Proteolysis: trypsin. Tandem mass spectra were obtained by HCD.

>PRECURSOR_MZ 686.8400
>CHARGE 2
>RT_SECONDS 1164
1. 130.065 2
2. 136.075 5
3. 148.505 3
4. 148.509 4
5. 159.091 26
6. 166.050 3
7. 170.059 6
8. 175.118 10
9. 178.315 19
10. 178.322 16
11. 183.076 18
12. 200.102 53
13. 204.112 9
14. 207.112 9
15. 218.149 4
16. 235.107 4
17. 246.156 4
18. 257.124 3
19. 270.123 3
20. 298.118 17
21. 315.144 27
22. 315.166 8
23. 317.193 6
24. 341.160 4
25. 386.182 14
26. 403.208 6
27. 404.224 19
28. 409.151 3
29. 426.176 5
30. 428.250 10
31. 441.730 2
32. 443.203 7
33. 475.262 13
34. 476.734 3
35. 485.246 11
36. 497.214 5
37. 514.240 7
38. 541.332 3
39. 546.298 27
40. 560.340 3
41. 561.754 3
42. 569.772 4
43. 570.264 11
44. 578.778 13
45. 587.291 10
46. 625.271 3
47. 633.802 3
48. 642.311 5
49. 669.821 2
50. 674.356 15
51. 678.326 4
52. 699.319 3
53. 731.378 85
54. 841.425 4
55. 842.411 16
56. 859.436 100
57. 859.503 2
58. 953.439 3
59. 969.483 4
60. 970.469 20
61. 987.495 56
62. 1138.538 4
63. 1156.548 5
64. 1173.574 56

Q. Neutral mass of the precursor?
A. It comes to 1371.665 Da, via (m/z − 1.00728) × 2.

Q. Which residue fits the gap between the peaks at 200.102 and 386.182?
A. The gap is 186.080, which matches tryptophan (W), residue mass 186.079.

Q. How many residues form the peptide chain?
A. Peptide length = 13 residues.

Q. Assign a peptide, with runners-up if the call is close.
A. AQWQQGQAASAAR
Probability correct: 0.99
Other possibilities: n/a

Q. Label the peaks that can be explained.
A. 159.09 [Imm-W], 175.12 [y1], 183.08 [b2-NH3], 200.10 [b2], 246.16 [y2], 257.12 [int. QQ], 315.14 [int. QW], 317.19 [y3], 386.18 [b3], 404.22 [y4], 443.20 [int. QWQ], 475.26 [y5], 485.25 [y10-H2O^2+], 497.21 [b4-NH3], 514.24 [b4], 546.30 [y6], 578.78 [y11-NH3^2+], 587.29 [y11^2+], 625.27 [b5-NH3], 674.36 [y7], 678.33 [p-NH3^2+], 699.32 [b6], 731.38 [y8], 841.43 [y9-H2O], 842.41 [y9-NH3], 859.44 [y9], 969.48 [y10-H2O], 970.47 [y10-NH3], 987.50 [y10], 1156.55 [y11-NH3], 1173.57 [y11]

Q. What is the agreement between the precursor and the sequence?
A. Since the calculated m/z is 686.8395, the error works out to +0.8 ppm.